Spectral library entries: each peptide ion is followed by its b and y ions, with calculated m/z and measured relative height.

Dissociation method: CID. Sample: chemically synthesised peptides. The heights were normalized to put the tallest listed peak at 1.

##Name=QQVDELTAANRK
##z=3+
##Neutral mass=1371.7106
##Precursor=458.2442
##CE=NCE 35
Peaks
147.1128 (0.01) "y1+" | 152.1106 (0.01) "y2++" | 209.1321 (0.01) "y3++" | 244.6506 (0.02) "y4++" | 257.1244 (0.01) "b2+" | 280.1692 (0.04) "y5++" | 303.2139 (0.01) "y2+" | 330.6930 (0.08) "y6++" | 356.1928 (0.01) "b3+" | 387.2350 (0.14) "y7++" |
417.2568 (0.02) "y3+" | 451.7563 (0.04) "y8++" | 471.2198 (0.01) "b4+" | 488.2939 (0.06) "y4+" | 509.2698 (1.00) "y9++" | 558.8040 (0.60) "y10++" | 559.3311 (0.41) "y5+" | 600.2624 (0.01) "b5+" | 613.8098 (0.04) "b11++" | 622.8333 (0.01) "y11++" |
660.3787 (0.04) "y6+" | 713.3464 (0.01) "b6+" | 773.4628 (0.01) "y7+" | 814.3941 (0.01) "b7+" | 885.4312 (0.01) "b8+"
END

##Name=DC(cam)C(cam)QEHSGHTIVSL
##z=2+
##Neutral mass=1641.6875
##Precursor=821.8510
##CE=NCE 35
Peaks
276.0649 (0.01) "b2+" | 318.2024 (0.01) "y3+" | 407.2269 (0.01) "y8++" | 431.2864 (0.02) "y4+" | 436.0955 (0.01) "b3+" | 459.1475 (0.01) "b7++" | 475.7563 (0.01) "y9++" | 532.3341 (0.01) "y5+" | 540.2776 (0.01) "y10++" | 556.1876 (0.04) "b9++" |
564.1541 (0.01) "b4+" | 604.3069 (0.01) "y11++" | 606.7115 (0.29) "b10++" | 663.2535 (0.45) "b11++" | 669.3930 (0.02) "y6+" | 684.3223 (0.03) "y12++" | 693.1967 (0.04) "b5+" | 712.7877 (1.00) "b12++" | 726.4145 (0.03) "y7+" | 756.3037 (0.35) "b13++" |
764.3376 (0.16) "y13++" | 813.4465 (0.12) "y8+" | 830.2556 (0.02) "b6+" | 917.2876 (0.03) "b7+" | 950.5054 (0.04) "y9+" | 974.3091 (0.02) "b8+" | 1079.5480 (0.01) "y10+" | 1111.3680 (0.07) "b9+" | 1207.6066 (0.01) "y11+" | 1212.4156 (0.03) "b10+" |
1325.4998 (0.04) "b11+" | 1367.6372 (0.01) "y12+" | 1424.5681 (0.01) "b12+"
END

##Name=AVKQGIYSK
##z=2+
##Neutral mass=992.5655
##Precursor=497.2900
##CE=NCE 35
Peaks
147.1128 (0.02) "y1+" | 171.1128 (0.04) "b2+" | 214.1368 (0.01) "b4++" | 234.1448 (0.06) "y2+" | 284.1605 (0.01) "y5++" | 299.1896 (0.03) "b6++" | 299.2078 (0.03) "b3+" | 348.1898 (0.01) "y6++" | 397.2082 (0.14) "y3+" | 412.2372 (1.00) "y7++" |
424.2372 (0.02) "b8++" | 427.2664 (0.16) "b4+" | 461.7715 (0.18) "y8++" | 484.2878 (0.02) "b5+" | 510.2922 (0.03) "y4+" | 567.3137 (0.28) "y5+" | 597.3719 (0.05) "b6+" | 695.3723 (0.42) "y6+" | 760.4352 (0.05) "b7+" | 823.4672 (0.32) "y7+" |
847.4672 (0.05) "b8+" | 922.5356 (0.01) "y8+"
END